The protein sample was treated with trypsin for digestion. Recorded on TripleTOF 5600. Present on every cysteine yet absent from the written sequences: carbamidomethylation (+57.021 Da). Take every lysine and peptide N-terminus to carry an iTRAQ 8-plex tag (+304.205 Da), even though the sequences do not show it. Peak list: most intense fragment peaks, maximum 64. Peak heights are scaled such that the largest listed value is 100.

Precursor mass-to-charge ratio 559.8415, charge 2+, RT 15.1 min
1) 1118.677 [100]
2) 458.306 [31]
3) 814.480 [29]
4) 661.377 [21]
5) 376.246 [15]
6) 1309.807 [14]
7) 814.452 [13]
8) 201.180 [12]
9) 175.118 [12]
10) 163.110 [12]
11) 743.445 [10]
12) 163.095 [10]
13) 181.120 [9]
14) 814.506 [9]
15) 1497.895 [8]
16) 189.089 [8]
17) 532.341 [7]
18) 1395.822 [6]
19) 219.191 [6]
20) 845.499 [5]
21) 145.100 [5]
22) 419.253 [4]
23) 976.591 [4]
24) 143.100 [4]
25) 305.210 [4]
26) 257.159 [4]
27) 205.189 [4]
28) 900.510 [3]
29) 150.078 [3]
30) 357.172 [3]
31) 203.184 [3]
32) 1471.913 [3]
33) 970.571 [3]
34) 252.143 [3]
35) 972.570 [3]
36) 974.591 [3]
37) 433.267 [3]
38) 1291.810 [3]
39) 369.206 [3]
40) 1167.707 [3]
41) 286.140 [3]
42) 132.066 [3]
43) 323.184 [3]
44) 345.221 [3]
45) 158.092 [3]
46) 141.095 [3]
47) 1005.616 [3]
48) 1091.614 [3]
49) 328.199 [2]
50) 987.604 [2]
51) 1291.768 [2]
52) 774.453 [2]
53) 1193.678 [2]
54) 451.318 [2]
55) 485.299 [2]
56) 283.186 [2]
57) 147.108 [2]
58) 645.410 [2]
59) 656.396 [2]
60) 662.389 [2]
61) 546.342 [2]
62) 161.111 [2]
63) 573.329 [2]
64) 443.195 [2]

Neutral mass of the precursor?
1117.668 Da = 2 × (m/z − 1.00728).

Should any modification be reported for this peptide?
No, none to report.

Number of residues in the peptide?
8 residues in total.

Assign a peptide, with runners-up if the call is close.
1) AGLDIAVR 0.99

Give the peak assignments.
y1-NH3 158.092
y1 175.118
y2-NH3 257.159
tag ion 305.210
y3-NH3 328.199
y3 345.221
b1 376.246
b2 433.267
y4 458.306
b3 546.342
y5 573.329
b4 661.377
y7 743.445
b5 774.453
b6 845.499
p 1118.677

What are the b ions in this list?
b1, b2, b3, b4, b5 and b6.